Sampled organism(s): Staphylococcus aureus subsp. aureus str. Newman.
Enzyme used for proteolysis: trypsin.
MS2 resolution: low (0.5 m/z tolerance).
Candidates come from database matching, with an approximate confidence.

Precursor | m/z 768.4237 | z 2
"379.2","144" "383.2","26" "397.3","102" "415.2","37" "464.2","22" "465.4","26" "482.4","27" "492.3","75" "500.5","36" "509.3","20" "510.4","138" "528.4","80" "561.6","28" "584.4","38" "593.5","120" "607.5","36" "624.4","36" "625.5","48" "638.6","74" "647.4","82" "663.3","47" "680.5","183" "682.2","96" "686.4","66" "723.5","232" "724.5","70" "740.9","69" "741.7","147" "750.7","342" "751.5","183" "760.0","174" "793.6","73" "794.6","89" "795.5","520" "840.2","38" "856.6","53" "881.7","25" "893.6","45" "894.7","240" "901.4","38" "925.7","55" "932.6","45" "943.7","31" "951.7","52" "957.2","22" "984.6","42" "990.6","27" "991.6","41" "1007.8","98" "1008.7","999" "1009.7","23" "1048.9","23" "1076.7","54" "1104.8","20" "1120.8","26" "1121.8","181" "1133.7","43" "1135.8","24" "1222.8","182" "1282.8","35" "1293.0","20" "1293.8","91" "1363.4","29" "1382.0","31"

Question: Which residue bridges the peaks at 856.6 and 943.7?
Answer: Gap 87.1: serine (S), residue mass 87.0.

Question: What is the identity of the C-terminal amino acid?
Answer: That is lysine (K).

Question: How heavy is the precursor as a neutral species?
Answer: First m/z − 1.00728, then × 2: 1534.833 Da.

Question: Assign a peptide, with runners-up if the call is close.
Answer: ELATINVDSPIEVK(+8)
Confidence in the match: secure, 99%

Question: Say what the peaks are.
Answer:
mz,ion
383.2,y3
397.3,b4-H2O
415.2,b4
500.5,a5
510.4,b5-H2O
528.4,b5
561.6,y10++
593.5,y5
624.4,b6-H2O
625.5,b6-NH3
647.4,y12++
680.5,y6
723.5,b7-H2O
741.7,b7
795.5,y7
856.6,b8
894.7,y8
925.7,b9-H2O
943.7,b9
990.6,y9-H2O
991.6,y9-NH3
1008.7,y9
1009.7,y9 isotope
1104.8,y10-NH3
1121.8,y10
1135.8,b11-H2O
1222.8,y11
1282.8,b12
1293.8,y12
1382.0,b13

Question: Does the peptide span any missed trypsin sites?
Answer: The peptide contains none.

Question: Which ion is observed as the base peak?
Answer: At m/z 1008.7: y9, corresponding to the last 9 residues (NVDSPIEVK), charge 1+.

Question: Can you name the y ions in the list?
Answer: y3, y5, y6, y7, y8, y9, y10, y11 and y12.